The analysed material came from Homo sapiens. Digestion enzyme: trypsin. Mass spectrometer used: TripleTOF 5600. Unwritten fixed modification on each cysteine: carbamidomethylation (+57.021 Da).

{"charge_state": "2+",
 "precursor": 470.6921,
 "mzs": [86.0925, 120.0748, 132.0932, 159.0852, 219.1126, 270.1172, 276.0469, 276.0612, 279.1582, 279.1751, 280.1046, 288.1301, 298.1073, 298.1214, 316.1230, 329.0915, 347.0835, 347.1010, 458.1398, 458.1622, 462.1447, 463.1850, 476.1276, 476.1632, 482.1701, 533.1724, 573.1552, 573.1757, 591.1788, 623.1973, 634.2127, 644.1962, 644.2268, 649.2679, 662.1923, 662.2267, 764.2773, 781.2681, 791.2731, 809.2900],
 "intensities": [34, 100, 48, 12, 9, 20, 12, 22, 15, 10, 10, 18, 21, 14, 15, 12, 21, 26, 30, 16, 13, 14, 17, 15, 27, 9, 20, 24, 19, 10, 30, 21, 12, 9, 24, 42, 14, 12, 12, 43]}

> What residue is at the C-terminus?
Leucine or isoleucine (L/I).

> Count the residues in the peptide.
7 residues.

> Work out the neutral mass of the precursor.
Multiplying (m/z − 1.00728) by 2 gives a neutral mass of 939.370 Da.

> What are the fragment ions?
y2 (279.1751) | b2 (316.1230) | b3 (476.1632) | b4 (591.1788) | b5 (662.2267) | b6 (809.2900) | b2-H2O (298.1214) | b4-H2O (573.1757) | b6-H2O (791.2731) | a2 (288.1301) | int(CDA) (347.1010) | int(WCD) (462.1447)

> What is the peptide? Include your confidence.
EWCDAFL
Probability: 0.99

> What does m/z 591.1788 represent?
It is b4 at m/z 591.1788: the first 4 residues (EWCD), charge 1+.

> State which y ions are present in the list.
y2.